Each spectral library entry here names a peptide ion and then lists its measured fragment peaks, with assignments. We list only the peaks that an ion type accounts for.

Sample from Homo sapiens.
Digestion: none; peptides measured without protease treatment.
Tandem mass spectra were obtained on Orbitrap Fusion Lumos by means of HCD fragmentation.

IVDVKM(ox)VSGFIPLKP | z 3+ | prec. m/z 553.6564
Masse 116.070 Int. 22 <y1+> | Masse 120.081 Int. 33 <imm(F)> | Masse 185.165 Int. 100 <a2+> | Masse 213.159 Int. 36 <b2+> | Masse 227.655 Int. 17 <y4++>
Masse 244.129 Int. 4 <internal VSG> | Masse 244.165 Int. 27 <y2+> | Masse 314.170 Int. 3 <internal VDV> | Masse 328.187 Int. 10 <b3+> | Masse 339.238 Int. 95 <y3-H2O+>
Masse 343.197 Int. 4 <internal DVK> | Masse 452.323 Int. 7 <internal IPLK> | Masse 454.302 Int. 62 <y4+> | Masse 538.278 Int. 4 <b10-NH3++> | Masse 546.789 Int. 4 <b10++>
Masse 567.384 Int. 13 <y5+> | Masse 616.856 Int. 10 <y11++> | Masse 634.395 Int. 4 <y12-CH4SO++> | Masse 666.392 Int. 4 <y12++> | Masse 702.384 Int. 7 <b6+>
Masse 723.907 Int. 29 <y13++> | Masse 771.476 Int. 12 <y7+> | Masse 773.442 Int. 12 <y14++> | Masse 801.452 Int. 4 <b7+> | Masse 858.509 Int. 15 <y8+>
Masse 945.505 Int. 11 <b9+> | Masse 1028.577 Int. 9 <b10-CH4SO+> | Masse 1092.573 Int. 35 <b10+> | Masse 1104.613 Int. 11 <y10+> | Masse 1205.661 Int. 9 <b11+>
Masse 1232.707 Int. 4 <y11+> | Masse 1302.716 Int. 5 <b12+>
Posterior probability: 0.99

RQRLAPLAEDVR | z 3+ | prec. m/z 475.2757
Masse 158.092 Int. 1 <y1-NH3+> | Masse 175.119 Int. 4 <y1+> | Masse 245.076 Int. 2 <internal ED> | Masse 274.187 Int. 59 <y2+> | Masse 313.198 Int. 2 <b5++>
Masse 353.209 Int. 1 <b6-NH3++> | Masse 400.218 Int. 1 <y7++> | Masse 418.267 Int. 1 <b7++> | Masse 424.242 Int. 2 <b3-NH3+> | Masse 469.603 Int. 2 <precursor-NH3+++>
Masse 469.934 Int. 2 <precursor-NH3+++ M+1> | Masse 518.307 Int. 3 <b9++> | Masse 526.252 Int. 2 <internal PLAED> | Masse 567.301 Int. 4 <b10-NH3++> | Masse 567.809 Int. 5 <b10-NH3++ M+1>
Masse 575.819 Int. 100 <b10++> | Masse 589.293 Int. 4 <y5+> | Masse 608.359 Int. 8 <b5-NH3+> | Masse 625.353 Int. 2 <b11++> | Masse 634.365 Int. 2 <y11++>
Masse 634.863 Int. 2 <y11++ M+1> | Masse 705.412 Int. 1 <b6-NH3+> | Masse 799.426 Int. 5 <y7+>
Posterior probability: 0.99